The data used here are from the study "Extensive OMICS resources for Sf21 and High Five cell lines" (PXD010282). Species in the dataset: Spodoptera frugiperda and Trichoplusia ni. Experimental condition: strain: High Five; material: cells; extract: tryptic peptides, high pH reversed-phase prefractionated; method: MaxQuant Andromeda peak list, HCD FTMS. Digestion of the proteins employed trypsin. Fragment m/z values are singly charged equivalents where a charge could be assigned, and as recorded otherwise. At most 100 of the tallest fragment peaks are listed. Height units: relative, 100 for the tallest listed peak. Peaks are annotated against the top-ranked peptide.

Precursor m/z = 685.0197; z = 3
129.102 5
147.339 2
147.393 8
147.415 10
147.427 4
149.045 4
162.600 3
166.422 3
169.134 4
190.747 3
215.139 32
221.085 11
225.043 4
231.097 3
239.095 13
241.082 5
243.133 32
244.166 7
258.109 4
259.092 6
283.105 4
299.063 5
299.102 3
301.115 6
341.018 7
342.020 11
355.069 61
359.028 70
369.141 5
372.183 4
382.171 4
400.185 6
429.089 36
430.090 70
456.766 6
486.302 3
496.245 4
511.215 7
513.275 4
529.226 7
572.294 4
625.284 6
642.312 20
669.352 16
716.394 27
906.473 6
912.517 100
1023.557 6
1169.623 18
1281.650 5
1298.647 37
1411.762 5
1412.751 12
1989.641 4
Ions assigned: y2 +PK at 244.17; y4 +NK at 486.30; y6 +TE at 716.39; y8 +PV at 912.52; y8^2 at 456.77; y10 +EQ at 1169.62; y11 +E at 1298.65; y12 +I at 1411.76; b2 +IE at 243.13; b3 +E at 372.18; b6 +GNV at 642.31; y1-H2O at 129.10; y9-NH3 at 1023.56; y11-NH3 at 1281.65; b6-NH3 at 625.28; a2 at 215.14; int(TE) at 231.10; int(EE-H2O) at 241.08; int(EQ) at 258.11; int(EE) at 259.09; int(EGN-H2O) at 283.11; int(EGN) at 301.12; int(EGNV) at 400.19
Best match: IEEGNVIEEQPVTENKPK (99%)
Elemental formula: C88H145N23O33
Monoisotopic mass: 2052.0375 Da
Matched intensity: 46%
Species: Trichoplusia ni
Precursor neutral mass: 2052.037 Da
Order not shown by the fragments: I1-E2, G4-V6, E9-Q10, P11-V12, T13-E14, N15-K16, P17-K18